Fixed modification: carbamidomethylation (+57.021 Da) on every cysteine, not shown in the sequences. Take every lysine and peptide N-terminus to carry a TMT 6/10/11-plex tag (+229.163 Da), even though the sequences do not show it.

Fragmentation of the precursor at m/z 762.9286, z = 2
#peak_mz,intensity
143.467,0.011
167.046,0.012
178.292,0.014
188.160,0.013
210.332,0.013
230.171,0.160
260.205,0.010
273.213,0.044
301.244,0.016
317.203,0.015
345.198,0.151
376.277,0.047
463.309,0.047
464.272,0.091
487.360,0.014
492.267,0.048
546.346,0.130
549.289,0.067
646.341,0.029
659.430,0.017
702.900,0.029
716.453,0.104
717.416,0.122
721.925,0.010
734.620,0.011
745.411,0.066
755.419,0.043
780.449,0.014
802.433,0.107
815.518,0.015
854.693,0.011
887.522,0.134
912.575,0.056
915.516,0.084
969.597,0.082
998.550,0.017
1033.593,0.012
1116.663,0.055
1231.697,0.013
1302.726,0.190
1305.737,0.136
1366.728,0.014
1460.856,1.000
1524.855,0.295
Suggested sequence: DFGPVGIM(ox)SK
Probability: 0.99
PTMs: oxidation on M8
Chemical formula: C63[13C]8H115N13[15N]2O19S
Theoretical neutral mass: 1523.8423 Da
Share of listed intensity explained: 55%
Backbone bonds with an ion: 9 of 9
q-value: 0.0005
Protein match: Cytochrome P450 3A11 (Cyp3a11, Q64459)
Residues: 107-116
Stretches of unproven order: none
Fragment ions:
230.171,tag ion
317.203,a(1)
345.198,b(1)
376.277,y(1)
463.309,y(2)
464.272,a(2)
492.267,b(2)
546.346,y(3)-CH4SO
549.289,b(3)
646.341,b(4)
659.430,y(4)-CH4SO
716.453,y(5)-CH4SO
717.416,a(5)
745.411,b(5)
780.449,y(5)
802.433,b(6)
815.518,y(6)-CH4SO
887.522,a(7)
912.575,y(7)-CH4SO
915.516,b(7)
969.597,y(8)-CH4SO
998.550,b(8)-CH4SO
1033.593,y(8)
1116.663,y(9)-CH4SO
1524.855,precursor

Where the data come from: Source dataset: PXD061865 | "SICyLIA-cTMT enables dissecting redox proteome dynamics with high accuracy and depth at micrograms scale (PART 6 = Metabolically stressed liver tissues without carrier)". Species: Mus musculus. The sample: strain: C57BL/6J background; material: liver; tmt channels: wild type and ob/ob mouse livers. Enzyme used for proteolysis: trypsin. The data come from Orbitrap Fusion Lumos. Processing: isotope clusters collapsed and converted to charge 1; other peaks left as measured.